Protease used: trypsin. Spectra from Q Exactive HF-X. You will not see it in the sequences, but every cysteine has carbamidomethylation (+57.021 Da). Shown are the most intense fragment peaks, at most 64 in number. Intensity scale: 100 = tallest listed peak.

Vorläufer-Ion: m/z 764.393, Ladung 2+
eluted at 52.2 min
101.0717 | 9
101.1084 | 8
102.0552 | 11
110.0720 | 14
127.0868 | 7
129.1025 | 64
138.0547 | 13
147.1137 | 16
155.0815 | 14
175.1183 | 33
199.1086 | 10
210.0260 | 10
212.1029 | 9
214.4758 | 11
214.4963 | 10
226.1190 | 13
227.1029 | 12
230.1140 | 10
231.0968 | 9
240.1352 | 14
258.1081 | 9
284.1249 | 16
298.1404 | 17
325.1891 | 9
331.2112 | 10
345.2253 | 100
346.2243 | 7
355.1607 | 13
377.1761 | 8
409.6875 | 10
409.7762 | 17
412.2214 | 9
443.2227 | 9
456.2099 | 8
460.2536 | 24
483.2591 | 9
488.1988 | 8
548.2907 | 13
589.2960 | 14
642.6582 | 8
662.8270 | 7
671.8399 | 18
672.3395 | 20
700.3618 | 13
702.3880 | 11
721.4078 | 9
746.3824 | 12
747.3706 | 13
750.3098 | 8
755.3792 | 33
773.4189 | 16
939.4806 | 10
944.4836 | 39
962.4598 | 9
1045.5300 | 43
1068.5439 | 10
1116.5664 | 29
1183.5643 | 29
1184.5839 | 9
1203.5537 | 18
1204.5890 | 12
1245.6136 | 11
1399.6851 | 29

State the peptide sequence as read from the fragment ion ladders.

The precursor ion at m/z 764.393 carries charge 2+, so its neutral mass is 1526.771 Da.

From the C-terminus, the y series, with water plus one proton (19.018) as its origin:
y1 175.1183: +156.1005 = R
y3 345.2253: +170.1070 = maybe A + V, or G + L/I; order not shown
y4 460.2536: +115.0283 = maybe D
y5 589.2960: +129.0424 = E
y6 702.3880: +113.0920 = L/I
y7 773.4189: +71.0309 = A
y9 944.4836: +171.0647 = maybe G + N; order not shown
y10 1045.5300: +101.0464 = T
y11 1116.5664: +71.0364 = A
y12 1245.6136: +129.0472 = E
y14 1399.6851: +154.0715 = maybe G + P; order not shown
Mass difference, last y ion to MH+: 128.09 = K

Series: b; read from: N-terminus; start: a proton (1.007):
b(n) 412.2214: +411.2141 = unidentified residues
b(n) 483.2591: +71.0377 = A
b(n) 755.3792: +272.1201 = unidentified residues
b(n) 1068.5439: +313.1647 = unidentified residues
b(n) 1183.5643: +115.0204 = maybe D
Final b -> MH+ less water: 326.20 = unidentified residues

From these steps alone: K[154.0715 Da]EAT[171.0647 Da]ALE[115.0204 Da][170.1070 Da]R. Read L as L or I.

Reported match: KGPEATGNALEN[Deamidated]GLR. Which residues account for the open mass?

GP accounts for the 154.0715 gap (calc. 154.074).
GN accounts for the 171.0647 gap (calc. 171.064).
N[Deamidated] accounts for the 115.0204 gap (calc. 115.027).
GL accounts for the 170.1070 gap (calc. 170.106).
The peptide's calculated mass is 1526.769 Da.

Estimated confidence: 99%
Annotation:
| m/z | ion |
|---|---|
| 101.1084 | a1 |
| 102.0552 | imm E |
| 127.0868 | internal GP-CO |
| 155.0815 | internal GP |
| 175.1183 | y1 |
| 199.1086 | internal PE-CO |
| 212.1029 | internal ATG-H2O |
| 227.1029 | internal PE |
| 230.1140 | internal ATG |
| 284.1249 | internal GPE |
| 298.1404 | internal PEA |
| 345.2253 | y3 |
| 355.1607 | internal GPEA |
| 412.2214 | b4 |
| 443.2227 | y4-NH3 |
| 456.2099 | internal PEATG |
| 460.2536 | y4 |
| 483.2591 | b5 |
| 589.2960 | y5 |
| 662.8270 | y13-H2O^2+ |
| 671.8399 | y13^2+ |
| 672.3395 | y13^2+ M+1 |
| 702.3880 | y6 |
| 755.3792 | b8 |
| 773.4189 | y7 |
| 944.4836 | y9 |
| 1045.5300 | y10 |
| 1068.5439 | b11 |
| 1116.5664 | y11 |
| 1183.5643 | b12 |
| 1245.6136 | y12 |
| 1399.6851 | y14 |